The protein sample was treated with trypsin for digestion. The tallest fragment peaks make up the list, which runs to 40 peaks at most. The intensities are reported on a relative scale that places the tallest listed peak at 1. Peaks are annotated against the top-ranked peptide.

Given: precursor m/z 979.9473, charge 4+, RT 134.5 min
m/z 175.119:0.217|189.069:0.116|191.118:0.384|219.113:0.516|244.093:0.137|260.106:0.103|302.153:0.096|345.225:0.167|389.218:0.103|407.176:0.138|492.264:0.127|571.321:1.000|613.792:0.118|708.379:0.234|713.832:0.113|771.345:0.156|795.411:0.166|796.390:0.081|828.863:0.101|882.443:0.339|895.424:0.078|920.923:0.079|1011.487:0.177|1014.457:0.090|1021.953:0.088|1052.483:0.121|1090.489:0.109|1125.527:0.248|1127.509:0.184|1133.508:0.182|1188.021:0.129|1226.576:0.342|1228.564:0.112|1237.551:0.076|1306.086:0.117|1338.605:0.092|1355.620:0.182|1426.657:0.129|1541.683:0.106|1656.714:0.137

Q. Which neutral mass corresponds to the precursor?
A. Result 3915.760 Da; calc: (m/z − 1.00728) × 4.

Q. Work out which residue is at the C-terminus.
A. Arginine, symbol R.

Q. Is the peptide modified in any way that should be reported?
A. No, none to report.

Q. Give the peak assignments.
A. 175.119 is y1 +R | 345.225 is y3 +GI | 571.321 is y5 +PE | 708.379 is y6 +H | 795.411 is y7 +S | 882.443 is y8 +S | 1011.487 is y9 +E | 1125.527 is y10 +N | 1226.576 is y11 +T | 613.792 is y11²⁺ | 1355.620 is y12 +E | 1426.657 is y13 +A | 713.832 is y13²⁺ | 1541.683 is y14 +D | 771.345 is y14²⁺ | 1656.714 is y15 +D | 828.863 is y15²⁺ | 920.923 is y17²⁺ +AL | 1021.953 is y19²⁺ +SD | 1188.021 is y22²⁺ +NAF | 1237.551 is y23²⁺ +V | 1306.086 is y24²⁺ +H | 1014.457 is y28³⁺ | 1090.489 is y30³⁺ +DI | 219.113 is b2 +FA | 407.176 is b4 +MG | 1338.605 is y12-NH3 | 191.118 is a2 | 189.069 is internal MG | 244.093 is internal QD | 260.106 is internal AMG | 302.153 is internal MGL

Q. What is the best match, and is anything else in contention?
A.
1. FAMGLQDIDESVHVNAFSDALDDAETNESSHPEGIR, 0.99

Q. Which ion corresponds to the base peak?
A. The ion y5 gives the peak at m/z 571.321; it corresponds to the last 5 residues (PEGIR), charge 1+.

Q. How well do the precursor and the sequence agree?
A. Error +2.7 ppm vs. calculated m/z 979.9446.